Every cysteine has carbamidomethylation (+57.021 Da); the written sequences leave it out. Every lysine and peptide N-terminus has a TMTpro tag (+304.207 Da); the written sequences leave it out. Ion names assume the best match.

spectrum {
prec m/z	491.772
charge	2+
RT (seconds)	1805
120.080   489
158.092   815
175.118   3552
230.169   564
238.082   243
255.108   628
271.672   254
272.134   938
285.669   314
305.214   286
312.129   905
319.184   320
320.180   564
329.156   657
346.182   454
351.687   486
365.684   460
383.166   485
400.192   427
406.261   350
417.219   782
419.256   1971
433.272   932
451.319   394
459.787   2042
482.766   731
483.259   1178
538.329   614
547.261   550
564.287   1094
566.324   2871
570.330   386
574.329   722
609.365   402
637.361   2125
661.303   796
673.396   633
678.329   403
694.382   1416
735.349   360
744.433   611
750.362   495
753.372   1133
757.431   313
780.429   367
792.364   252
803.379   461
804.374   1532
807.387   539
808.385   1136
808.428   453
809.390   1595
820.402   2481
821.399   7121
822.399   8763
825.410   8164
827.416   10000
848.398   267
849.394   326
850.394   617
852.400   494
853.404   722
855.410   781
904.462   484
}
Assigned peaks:
| m/z | ion |
|---|---|
| 120.080 | immonium F |
| 158.092 | y1-NH3 |
| 175.118 | y1 |
| 272.134 | y3-NH3 |
| 305.214 | intact tag |
| 329.156 | y4-NH3 |
| 346.182 | y4 |
| 433.272 | b2 |
| 482.766 | precursor-H2O^2 |
| 483.259 | precursor-NH3^2 |
| 609.365 | a4 |
| 637.361 | b4 |
| 694.382 | b5 |
| 780.429 | a7 |
| 808.428 | b7 |
Best candidate: AGGFGGGR
Chance of being right: 0.90
Formula: C36[13C]7H68N12[15N]2O12; Calculated mass: 981.5317 Da; Share of listed intensity explained: 18%; Bonds covered: 4 of 7; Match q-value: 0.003; Neutral mass: 981.529 Da; Order not fixed by the main ion series: A1-G2, G3-F4
Likely co-fragmented peptide: AGHCAVAINTR (3+, m/z 491.93): b3 570.330, y5 574.329, y6 673.396, y7 744.433, y8 904.462

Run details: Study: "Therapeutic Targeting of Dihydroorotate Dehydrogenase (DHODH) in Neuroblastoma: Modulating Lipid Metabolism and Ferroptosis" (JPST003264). Taxon: Homo sapiens. The protease here was trypsin. Mass spectrometer: Orbitrap Fusion Lumos. Fragmentation method: HCD.